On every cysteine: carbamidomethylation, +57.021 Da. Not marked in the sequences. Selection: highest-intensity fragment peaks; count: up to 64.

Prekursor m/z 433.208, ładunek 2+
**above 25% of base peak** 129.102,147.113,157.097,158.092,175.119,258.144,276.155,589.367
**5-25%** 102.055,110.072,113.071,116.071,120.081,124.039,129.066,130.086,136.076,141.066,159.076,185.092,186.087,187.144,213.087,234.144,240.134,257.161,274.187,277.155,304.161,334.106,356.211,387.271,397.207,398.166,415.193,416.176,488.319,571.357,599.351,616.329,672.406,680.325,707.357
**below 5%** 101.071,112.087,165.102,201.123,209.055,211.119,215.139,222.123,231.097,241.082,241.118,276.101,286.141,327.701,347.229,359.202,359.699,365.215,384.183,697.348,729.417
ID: NAGEM(+15.99)ISK
Conf.: 90%
Elemental formula: C34H60N10O14S
Theoretical neutral mass: 864.4011 Da
Bond coverage: 4 of 7
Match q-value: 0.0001
Protein: ATP synthase subunit gamma (NCU09119, Q7S2M9)
Position in protein: 262-269
Neutral mass: 864.401 Da
Assigned peaks:
102.055 E immonium
129.102 y(1)-H2O
130.086 y(1)-NH3
147.113 y(1)
158.092 a(2)
186.087 b(2)
234.144 y(2)
347.229 y(3)
616.329 y(6)-CH4SO
680.325 y(6)

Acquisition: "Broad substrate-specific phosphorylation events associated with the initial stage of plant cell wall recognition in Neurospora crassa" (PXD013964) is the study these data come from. Species sampled: Neurospora crassa. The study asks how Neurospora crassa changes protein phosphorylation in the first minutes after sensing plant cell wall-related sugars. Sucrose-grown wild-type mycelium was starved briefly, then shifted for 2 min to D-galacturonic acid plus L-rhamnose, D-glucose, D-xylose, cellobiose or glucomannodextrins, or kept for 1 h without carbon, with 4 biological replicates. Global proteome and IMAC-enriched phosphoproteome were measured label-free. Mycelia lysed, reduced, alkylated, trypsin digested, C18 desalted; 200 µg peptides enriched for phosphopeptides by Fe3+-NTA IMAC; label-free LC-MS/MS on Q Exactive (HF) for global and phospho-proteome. Experimental condition: strain: FGSC 2489; genotype: wild type; medium: Vogel's salts, pre-grown on 2% sucrose; treatment: glucomannodextrins; dose: 2 mM; time: 2 minute. Enzymatic digestion was performed using trypsin.